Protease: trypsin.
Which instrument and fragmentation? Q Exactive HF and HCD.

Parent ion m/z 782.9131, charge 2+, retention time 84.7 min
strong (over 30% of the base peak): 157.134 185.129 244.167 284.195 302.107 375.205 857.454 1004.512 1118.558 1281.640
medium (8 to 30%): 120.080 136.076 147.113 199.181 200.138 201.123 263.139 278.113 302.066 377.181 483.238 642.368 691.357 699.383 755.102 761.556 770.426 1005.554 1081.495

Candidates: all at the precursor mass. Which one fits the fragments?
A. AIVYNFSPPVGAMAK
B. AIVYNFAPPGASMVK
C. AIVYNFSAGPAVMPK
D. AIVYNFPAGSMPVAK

The answer is C.

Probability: 99%
Annotation:
mz,ion
147.113,y1
244.167,y2
375.205,y3
642.368,y6
699.383,y7
770.426,y8
857.454,y9
1004.512,y10
1118.558,y11
1281.640,y12
185.129,b2
284.195,b3
691.357,b6-NH3
157.134,a2
263.139,internal VY
278.113,internal YN
377.181,internal VYN
120.080,imm(F)
136.076,imm(Y)